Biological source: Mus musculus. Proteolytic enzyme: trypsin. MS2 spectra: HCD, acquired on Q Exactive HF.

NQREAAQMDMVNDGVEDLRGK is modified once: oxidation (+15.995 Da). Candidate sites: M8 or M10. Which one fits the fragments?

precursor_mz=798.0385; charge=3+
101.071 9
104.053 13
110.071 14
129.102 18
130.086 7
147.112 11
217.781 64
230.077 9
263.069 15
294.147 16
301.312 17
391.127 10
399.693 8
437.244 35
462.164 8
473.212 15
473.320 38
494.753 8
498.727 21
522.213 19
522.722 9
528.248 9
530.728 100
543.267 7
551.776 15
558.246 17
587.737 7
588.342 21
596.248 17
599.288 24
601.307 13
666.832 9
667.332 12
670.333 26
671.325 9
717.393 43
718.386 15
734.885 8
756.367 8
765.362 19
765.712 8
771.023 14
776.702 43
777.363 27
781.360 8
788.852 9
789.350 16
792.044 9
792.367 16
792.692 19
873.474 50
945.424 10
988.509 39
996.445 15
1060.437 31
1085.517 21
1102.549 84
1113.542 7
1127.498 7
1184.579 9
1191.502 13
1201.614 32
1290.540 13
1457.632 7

Fits M8, not M10: b8^2 at 473.212, b9^2 at 530.728 and b9 at 1060.437. The site is M8: NQREAAQM[Oxidation]DMVNDGVEDLRGK.

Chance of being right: 99%
Identified fragments: y1 at 147.112, y4 at 473.320, y5 at 588.342, y6 at 717.393, y8 at 873.474, y8^2 at 437.244, y9 at 988.509, y9^2 at 494.753, y10 at 1102.549, y10^2 at 551.776, y11 at 1201.614, y11^2 at 601.307, y12^2 at 666.832, b4 at 528.248, b5 at 599.288, b6 at 670.333, b7^2 at 399.693, b8 at 945.424, b8^2 at 473.212, b9 at 1060.437, b9^2 at 530.728, b10 at 1191.502, b10^2 at 596.248, b11 at 1290.540, y1-18 at 129.102, y1-17 at 130.086, y10-17 at 1085.517, y10-17^2 at 543.267, y11-17 at 1184.579, y14-18^2 at 788.852, y14-17^2 at 789.350, b7-17 at 781.360, b9-64 at 996.445, b9-17^2 at 522.213, b10-17^2 at 587.737, p-64^3 at 776.702, p-18^3 at 792.044, p-17^3 at 792.367, int. ND at 230.077, int. M[Oxidation]D at 263.069, int. QM[Oxidation]D at 391.127, int. AQM[Oxidation]D at 462.164, immonium Q at 101.071, immonium M at 104.053, y12^2 isotope at 667.332